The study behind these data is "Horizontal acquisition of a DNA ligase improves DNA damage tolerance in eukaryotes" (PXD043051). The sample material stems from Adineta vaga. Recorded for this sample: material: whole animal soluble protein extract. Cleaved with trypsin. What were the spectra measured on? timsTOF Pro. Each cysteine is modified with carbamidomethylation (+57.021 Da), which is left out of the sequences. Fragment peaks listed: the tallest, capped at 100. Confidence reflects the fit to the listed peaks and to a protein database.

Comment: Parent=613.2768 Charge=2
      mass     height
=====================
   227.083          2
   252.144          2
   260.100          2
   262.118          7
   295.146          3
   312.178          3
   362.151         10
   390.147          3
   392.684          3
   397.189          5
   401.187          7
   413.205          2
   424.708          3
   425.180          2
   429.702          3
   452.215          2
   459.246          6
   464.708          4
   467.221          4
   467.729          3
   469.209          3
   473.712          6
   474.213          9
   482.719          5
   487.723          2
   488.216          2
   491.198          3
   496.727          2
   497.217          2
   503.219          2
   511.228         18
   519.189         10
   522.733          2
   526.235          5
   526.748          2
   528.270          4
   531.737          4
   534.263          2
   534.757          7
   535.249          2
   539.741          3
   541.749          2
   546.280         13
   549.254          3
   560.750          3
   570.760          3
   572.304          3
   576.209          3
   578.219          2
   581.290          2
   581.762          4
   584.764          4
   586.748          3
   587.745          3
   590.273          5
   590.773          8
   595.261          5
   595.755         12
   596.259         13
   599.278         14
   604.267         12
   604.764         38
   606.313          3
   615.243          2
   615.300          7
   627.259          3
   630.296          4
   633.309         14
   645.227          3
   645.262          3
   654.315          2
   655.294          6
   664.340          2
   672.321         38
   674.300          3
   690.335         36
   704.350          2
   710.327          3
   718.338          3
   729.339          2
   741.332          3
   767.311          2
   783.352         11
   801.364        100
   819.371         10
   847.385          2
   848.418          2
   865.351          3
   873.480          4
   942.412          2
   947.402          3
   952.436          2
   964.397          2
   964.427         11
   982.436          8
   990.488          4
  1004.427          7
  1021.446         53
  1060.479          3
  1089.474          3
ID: GFGYQ(-17.03)GSSFHR [very likely]
Modified residues: ammonia loss on Q5
Molecular formula: C56H72N16O16
Calculated monoisotopic mass: 1224.5312 Da
Precursor error: +6.4 ppm
Explained intensity: 62%
Bonds covered: 9 of 10
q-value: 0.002
Order not shown by the fragments: H10-R11
Assigned peaks: 312.178: y2; 459.246: y3; 546.280: y4; 633.309: y5; 690.335: y6; 801.364: y7; 401.187: y7^2+; 964.427: y8; 482.719: y8^2+; 1021.446: y9; 511.228: y9^2+; 584.764: y10^2+; 262.118: b3; 425.180: b4; 767.311: b8; 295.146: y2-NH3; 528.270: y4-H2O; 615.300: y5-H2O; 672.321: y6-H2O; 783.352: y7-H2O; 947.402: y8-NH3; 473.712: y8-H2O^2+; 474.213: y8-NH3^2+; 1004.427: y9-NH3; 519.189: b5-NH3; 576.209: b6-NH3; 397.189: a4; 604.267: p-H2O^2+; 604.764: p-NH3^2+